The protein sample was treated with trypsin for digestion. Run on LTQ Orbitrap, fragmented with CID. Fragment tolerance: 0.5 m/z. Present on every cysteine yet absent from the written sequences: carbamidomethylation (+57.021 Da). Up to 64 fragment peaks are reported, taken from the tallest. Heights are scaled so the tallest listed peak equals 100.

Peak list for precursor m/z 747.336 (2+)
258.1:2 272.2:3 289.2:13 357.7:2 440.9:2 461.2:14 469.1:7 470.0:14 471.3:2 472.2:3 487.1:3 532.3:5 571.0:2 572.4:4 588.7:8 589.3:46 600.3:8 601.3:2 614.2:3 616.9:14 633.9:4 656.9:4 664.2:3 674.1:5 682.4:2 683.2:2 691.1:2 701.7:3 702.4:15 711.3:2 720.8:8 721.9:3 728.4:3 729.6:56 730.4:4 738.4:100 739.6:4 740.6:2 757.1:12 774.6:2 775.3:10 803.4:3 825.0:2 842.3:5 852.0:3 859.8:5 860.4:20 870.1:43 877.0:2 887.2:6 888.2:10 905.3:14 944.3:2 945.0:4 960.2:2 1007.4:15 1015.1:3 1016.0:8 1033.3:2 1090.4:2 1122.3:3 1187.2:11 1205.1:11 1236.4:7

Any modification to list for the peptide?
Nope.

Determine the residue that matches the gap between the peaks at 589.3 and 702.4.
For a gap of 113.1, the match is leucine or isoleucine (L/I), with residue mass 113.1.

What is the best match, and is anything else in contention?
QENDFGTIGAGDNR, very high

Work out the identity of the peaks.
y2 at 289.2, y4 at 461.2, y5 at 532.3, y6 at 589.3, y7 at 702.4, y8 at 803.4, y9 at 860.4, y10 at 1007.4, b2 at 258.1, b4 at 487.1, b8 at 905.3, b11 at 1090.4, y2-NH3 at 272.2, b4-H2O at 469.1, b7-NH3 at 775.3, b9-H2O at 944.3, precursor-H2O²⁺ at 738.4

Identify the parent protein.
Enterotoxin (Amuc_0216, B2UMB0), residues 626 to 639.

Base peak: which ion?
The peak at m/z 738.4 belongs to precursor-H2O²⁺, i.e. the whole peptide after loss of water.

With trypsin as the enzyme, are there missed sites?
The peptide contains none.

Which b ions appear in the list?
b2, b4, b8 and b11.